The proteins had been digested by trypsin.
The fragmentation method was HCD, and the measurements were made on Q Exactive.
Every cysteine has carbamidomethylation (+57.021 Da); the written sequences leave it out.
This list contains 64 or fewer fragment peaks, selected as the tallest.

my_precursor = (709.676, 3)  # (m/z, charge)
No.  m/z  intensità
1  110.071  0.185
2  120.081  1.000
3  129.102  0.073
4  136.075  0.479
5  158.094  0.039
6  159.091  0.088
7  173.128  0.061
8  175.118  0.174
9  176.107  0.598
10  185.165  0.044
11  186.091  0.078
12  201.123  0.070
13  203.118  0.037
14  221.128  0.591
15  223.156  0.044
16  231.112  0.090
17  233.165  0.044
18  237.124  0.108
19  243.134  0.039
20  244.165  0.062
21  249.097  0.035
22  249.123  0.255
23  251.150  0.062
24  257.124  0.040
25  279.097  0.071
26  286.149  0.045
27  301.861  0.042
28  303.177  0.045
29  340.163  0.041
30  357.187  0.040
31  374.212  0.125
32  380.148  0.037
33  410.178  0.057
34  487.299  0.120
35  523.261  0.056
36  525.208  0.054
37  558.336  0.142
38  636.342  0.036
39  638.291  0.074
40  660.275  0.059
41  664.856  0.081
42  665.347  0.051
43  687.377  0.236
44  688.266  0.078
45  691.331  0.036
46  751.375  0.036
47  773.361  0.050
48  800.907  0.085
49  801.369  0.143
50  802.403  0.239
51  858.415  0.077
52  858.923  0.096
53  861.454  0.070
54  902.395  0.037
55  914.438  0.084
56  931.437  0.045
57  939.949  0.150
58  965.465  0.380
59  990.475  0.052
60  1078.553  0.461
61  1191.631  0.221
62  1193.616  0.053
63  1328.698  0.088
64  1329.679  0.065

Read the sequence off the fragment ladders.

Neutral mass 2126.006 Da (precursor m/z 709.676, 3+).

y ladder (C-terminus first), start = water + proton (19.018):
y1 175.118: +156.100 = R
y2 303.177: +128.059 = Q
y3 374.212: +71.035 = A
y4 487.299: +113.087 = L/I
y5 558.336: +71.037 = A
y6 687.377: +129.041 = E
y7 802.403: +115.026 = D
y8 965.465: +163.062 = Y
y9 1078.553: +113.088 = L/I
y10 1191.631: +113.078 = L/I
y11 1328.698: +137.067 = H
Difference between MH+ and the last y ion: 798.32 = a gap, left open

So far the sequence reads <798.32>HLLYDEALAQR, with masses in place of the unread parts. L = Leu or Ile.

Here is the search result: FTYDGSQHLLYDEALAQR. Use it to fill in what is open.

798.32 = FTYDGSQ (calculated 798.318)
The peptide's calculated mass is 2126.007 Da.

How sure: secure
Labelled peaks:
- imm H, 110.071
- imm F, 120.081
- imm Y, 136.075
- y1-NH3, 158.094
- y1, 175.118
- a2, 221.128
- internal HL-CO, 223.156
- b2-H2O, 231.112
- b2, 249.123
- internal HL, 251.150
- internal YD, 279.097
- y2-NH3, 286.149
- y2, 303.177
- y3-NH3, 357.187
- y3, 374.212
- internal GSQH, 410.178
- y4, 487.299
- y5, 558.336
- y11^2, 664.856
- y6, 687.377
- y14^2, 800.907
- y7, 802.403
- y15^2, 858.415
- y15^2 isotope, 858.923
- y16-NH3^2, 931.437
- y16^2, 939.949
- y8, 965.465
- y17^2, 990.475
- y9, 1078.553
- y10, 1191.631
- y11, 1328.698